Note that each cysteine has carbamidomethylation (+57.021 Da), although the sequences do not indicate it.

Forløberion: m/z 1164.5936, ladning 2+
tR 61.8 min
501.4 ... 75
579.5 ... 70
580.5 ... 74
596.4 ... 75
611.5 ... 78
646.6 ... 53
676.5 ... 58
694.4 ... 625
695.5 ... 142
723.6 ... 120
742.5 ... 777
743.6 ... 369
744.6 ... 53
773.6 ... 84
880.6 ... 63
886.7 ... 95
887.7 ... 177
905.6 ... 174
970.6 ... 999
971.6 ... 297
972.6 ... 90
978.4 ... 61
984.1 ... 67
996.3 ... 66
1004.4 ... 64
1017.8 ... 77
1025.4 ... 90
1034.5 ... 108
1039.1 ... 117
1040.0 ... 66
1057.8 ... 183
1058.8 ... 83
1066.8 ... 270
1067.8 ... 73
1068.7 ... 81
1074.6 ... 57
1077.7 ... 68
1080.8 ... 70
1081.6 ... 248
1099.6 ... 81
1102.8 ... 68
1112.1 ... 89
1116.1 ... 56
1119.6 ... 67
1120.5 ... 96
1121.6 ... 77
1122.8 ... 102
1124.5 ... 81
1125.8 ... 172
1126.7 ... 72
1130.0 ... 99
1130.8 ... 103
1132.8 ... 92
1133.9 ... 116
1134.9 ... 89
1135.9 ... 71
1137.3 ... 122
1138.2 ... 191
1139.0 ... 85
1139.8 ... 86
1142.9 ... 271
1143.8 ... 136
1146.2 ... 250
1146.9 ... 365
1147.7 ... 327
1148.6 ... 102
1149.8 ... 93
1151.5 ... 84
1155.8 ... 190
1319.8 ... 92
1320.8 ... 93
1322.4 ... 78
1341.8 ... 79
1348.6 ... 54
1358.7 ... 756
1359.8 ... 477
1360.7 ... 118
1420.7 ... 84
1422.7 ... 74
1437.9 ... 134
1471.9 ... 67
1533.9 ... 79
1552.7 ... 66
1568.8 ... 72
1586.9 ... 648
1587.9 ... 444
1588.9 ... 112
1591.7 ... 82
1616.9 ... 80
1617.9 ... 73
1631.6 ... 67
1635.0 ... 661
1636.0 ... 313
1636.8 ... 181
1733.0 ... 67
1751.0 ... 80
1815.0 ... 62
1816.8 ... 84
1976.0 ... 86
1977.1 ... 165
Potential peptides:
1. VPRPEDTLTYADLDMVHLSR, 0.90
Mods: none | Monoisotopic mass: 2327.1580 Da | Mass error: +6.3 ppm | Intensity explained: 53% | Bond coverage: 12 of 19 | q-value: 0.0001 | Precursor neutral mass: 2327.173 Da | Order taken from the database: V1-P2, P4-E5, Y10-D12, H17-R20
Ion assignments: 611.5: y5; 742.5: y6; 970.6: y8; 1319.8: y11; 1420.7: y12; 1533.9: y13; 1635.0: y14; 1976.0: y17; 1066.8: y18^2; 579.5: b5; 694.4: b6; 1358.7: b12; 1471.9: b13; 1586.9: b14; 1816.8: b16; 1616.9: y14-H2O; 1733.0: y15-NH3; 1057.8: y18-H2O^2; 676.5: b6-H2O; 1341.8: b12-NH3; 1568.8: b14-H2O; 880.6: a8; 1155.8: precursor-H2O^2; 695.5: b6 M+1; 743.6: y6 M+1; 971.6: y8 M+1; 1320.8: y11 M+1; 1359.8: b12 M+1; 1587.9: b14 M+1; 1636.0: y14 M+1

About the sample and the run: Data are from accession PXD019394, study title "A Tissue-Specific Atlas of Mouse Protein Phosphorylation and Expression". Sample: Mus musculus. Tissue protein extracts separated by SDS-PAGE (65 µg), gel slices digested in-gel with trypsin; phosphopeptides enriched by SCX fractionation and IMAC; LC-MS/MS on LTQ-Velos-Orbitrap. Recorded for this sample: run type: fraction series; material: brain; extract: whole proteome, in-gel tryptic digest; fraction: 5. Proteins were subjected to digestion with trypsin. Method used for fragmentation: CID. The fragment scans are low resolution (about ±0.5 m/z).